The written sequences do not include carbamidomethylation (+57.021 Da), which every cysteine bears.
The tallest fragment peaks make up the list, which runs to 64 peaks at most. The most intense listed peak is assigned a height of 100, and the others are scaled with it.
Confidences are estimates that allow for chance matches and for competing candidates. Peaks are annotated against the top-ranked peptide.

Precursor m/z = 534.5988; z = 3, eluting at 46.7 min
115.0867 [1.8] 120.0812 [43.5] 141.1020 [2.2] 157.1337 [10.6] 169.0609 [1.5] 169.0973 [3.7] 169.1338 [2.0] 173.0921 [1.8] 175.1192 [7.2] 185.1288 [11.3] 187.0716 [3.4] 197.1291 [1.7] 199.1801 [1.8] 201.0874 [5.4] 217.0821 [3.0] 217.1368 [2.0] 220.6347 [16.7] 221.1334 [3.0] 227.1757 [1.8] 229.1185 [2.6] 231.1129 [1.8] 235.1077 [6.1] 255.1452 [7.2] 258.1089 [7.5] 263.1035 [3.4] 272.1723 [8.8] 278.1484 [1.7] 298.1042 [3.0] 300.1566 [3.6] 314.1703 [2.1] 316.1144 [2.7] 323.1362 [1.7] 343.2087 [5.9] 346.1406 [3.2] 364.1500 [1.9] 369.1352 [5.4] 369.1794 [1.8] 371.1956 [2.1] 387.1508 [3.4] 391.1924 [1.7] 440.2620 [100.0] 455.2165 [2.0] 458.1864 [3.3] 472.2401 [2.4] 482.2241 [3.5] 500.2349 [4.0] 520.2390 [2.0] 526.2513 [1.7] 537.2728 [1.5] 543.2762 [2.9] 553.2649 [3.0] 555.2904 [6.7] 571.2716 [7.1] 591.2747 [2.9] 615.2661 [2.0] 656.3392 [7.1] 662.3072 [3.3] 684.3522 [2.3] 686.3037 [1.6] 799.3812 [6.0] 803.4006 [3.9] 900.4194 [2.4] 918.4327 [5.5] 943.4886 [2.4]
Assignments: 175.1192 (y1); 272.1723 (y2); 343.2087 (y3); 440.2620 (y4); 220.6347 (y4^2+); 555.2904 (y5); 278.1484 (y5^2+); 656.3392 (y6); 803.4006 (y7); 918.4327 (y8); 185.1288 (b2); 314.1703 (b3); 371.1956 (b4); 500.2349 (b5); 571.2716 (b6); 684.3522 (b7); 799.3812 (b8); 255.1452 (y2-NH3); 537.2728 (y5-H2O); 900.4194 (y8-H2O); 482.2241 (b5-H2O); 553.2649 (b6-H2O); 157.1337 (a2); 472.2401 (a5); 543.2762 (a6); 141.1020 (internal PA-CO); 169.0609 (internal EG-H2O); 169.0973 (internal PA); 173.0921 (internal AE-CO); 187.0716 (internal EG); 201.0874 (internal AE); 217.0821 (internal TD); 229.1185 (internal LD); 235.1077 (internal DF-CO); 258.1089 (internal AEG); 263.1035 (internal DF); 298.1042 (internal EGE-H2O); 300.1566 (internal ALD); 316.1144 (internal EGE); 346.1406 (internal DFT-H2O); 364.1500 (internal DFT); 387.1508 (internal AEGE); 120.0812 (Imm-F)
Hits:
1. IAEGEALDFTDPAPR | secure, 99%
Molecular formula: C70H108N18O25
Theoretical neutral mass: 1600.7733 Da
Precursor error: +0.8 ppm
Bond coverage: 13 of 14
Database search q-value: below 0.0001
Protein: biotin carboxylase (accC, Q0RRE8)
Residues: 314-328
Species: Frankia alni
Order taken from the database: I1-A2

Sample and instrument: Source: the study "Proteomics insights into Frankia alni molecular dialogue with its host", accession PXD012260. Source organism: Frankia alni ACN14a. Experimental condition: strain: ACN14a. Protease used: trypsin. Instrument = Q Exactive.